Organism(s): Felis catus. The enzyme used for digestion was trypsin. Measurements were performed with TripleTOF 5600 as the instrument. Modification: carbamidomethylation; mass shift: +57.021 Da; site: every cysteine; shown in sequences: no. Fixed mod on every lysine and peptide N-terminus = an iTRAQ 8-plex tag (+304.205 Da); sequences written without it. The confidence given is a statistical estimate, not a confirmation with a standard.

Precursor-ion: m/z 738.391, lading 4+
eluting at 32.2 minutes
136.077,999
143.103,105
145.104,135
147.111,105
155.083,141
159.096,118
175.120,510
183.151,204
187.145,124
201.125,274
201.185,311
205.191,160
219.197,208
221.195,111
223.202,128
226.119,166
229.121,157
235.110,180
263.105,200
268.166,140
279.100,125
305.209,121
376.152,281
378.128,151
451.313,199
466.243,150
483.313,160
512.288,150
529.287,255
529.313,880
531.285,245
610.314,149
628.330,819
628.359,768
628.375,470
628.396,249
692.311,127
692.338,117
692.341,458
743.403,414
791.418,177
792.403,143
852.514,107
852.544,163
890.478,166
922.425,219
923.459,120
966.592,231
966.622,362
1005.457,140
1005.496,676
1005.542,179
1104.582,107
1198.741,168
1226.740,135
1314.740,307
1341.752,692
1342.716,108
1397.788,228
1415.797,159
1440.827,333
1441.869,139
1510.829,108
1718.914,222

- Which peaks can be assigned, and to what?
  175.120 y_1 +R | 529.313 y_5 | 628.375 y_6 +V | 743.403 y_7 +D | 890.478 y_8 +F | 1005.496 y_9 +D | 1104.582 y_10 +V | 966.622 b_3 +KTQ | 1226.740 b_5 +PY | 1341.752 b_6 +D | 1440.827 b_7 +V | 1718.914 b_9 +YD | 512.288 y_5-NH3 | 1198.741 a_5 | 268.166 int PIG | 376.152 int PYD | 378.128 int DFD | 136.077 imm. Y

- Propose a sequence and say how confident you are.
  KTQPYDVYDQVDFDVPIGSR
Match confidence: 0.90

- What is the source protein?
  NADH dehydrogenase [ubiquinone] iron-sulfur protein 2, mitochondrial (NDUFS2, A0ABI7XYQ6), residues 371 to 390.

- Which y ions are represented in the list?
  y1, y5, y6, y7, y8, y9 and y10.